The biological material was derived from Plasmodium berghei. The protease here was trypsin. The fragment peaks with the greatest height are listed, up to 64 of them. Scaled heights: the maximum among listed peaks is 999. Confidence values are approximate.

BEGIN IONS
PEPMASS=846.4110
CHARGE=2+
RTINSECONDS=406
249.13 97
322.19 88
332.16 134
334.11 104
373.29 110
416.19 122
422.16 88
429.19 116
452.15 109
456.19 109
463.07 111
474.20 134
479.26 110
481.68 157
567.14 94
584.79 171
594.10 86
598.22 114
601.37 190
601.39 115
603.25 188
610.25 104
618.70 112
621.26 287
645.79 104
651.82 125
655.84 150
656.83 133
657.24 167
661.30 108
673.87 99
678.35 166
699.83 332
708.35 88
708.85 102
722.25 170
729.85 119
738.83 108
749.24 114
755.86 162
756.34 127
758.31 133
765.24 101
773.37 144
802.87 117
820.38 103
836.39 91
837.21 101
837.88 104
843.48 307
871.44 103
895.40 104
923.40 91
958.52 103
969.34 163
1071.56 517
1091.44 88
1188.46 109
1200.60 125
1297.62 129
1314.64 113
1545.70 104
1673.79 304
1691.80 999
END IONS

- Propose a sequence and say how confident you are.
  1. EFTNENNNQNNIIK - firm, 99%

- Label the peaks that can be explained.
  y5 = 601.37, y7 +NQ = 843.48, y8^2 +N = 479.26, y9 +N = 1071.56, y10 +E = 1200.60, y11 +N = 1314.64, y12^2 +T = 708.35, b5 = 621.26, b9 = 1091.44, b13 = 1545.70, y11-NH3 = 1297.62, y12-NH3^2 = 699.83, y13-NH3^2 = 773.37, b4-H2O = 474.20, b5-H2O = 603.25, b10-NH3 = 1188.46, p = 1691.80, y12^2+i = 708.85

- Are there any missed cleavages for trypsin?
  The peptide contains none.